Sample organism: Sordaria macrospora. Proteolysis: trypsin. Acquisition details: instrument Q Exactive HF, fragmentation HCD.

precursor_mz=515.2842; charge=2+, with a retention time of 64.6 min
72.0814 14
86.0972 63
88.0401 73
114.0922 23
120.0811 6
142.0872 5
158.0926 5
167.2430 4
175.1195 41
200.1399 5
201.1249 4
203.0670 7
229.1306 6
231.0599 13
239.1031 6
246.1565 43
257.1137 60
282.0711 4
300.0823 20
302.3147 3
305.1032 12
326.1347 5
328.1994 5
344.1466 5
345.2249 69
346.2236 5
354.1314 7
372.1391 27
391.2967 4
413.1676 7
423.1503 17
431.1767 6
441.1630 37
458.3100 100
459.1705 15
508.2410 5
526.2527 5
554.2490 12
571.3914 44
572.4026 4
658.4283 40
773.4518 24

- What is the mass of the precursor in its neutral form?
  1028.554 Da; that is (m/z − 1.00728) times 2.

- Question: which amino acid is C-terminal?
  R = arginine.

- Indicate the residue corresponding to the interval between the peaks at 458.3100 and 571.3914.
  The separation is 113.0814, consistent with leucine or isoleucine (L/I) at residue mass 113.0841.

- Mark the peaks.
  175.1195 y1+ +R, 246.1565 y2+ +A, 345.2249 y3+ +V, 458.3100 y4+ +L, 571.3914 y5+ +L, 658.4283 y6+ +S, 773.4518 y7+ +D, 142.0872 b1+ +(fo)-I, 257.1137 b2+ +D, 372.1391 b3+ +D, 459.1705 b4+ +S, 158.0926 y1-NH3+, 229.1306 y2-NH3+, 328.1994 y3-NH3+, 239.1031 b2-H2O+, 354.1314 b3-H2O+, 441.1630 b4-H2O+, 554.2490 b5-H2O+, 114.0922 a1+, 344.1466 a3+, 431.1767 a4+, 201.1249 int. SL, 203.0670 int. DS, 231.0599 int. DD, 72.0814 immonium V, 86.0972 immonium L/I, 88.0401 immonium D

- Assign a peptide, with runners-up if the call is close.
  (fo)-IDDSLLVAR 0.90

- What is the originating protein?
  Adenylate kinase (ADK1, A0A8S9A1C4), residues 156 to 164.

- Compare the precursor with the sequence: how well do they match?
  Since the calculated m/z is 515.2824, the error works out to +3.5 ppm.

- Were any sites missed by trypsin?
  No missed sites.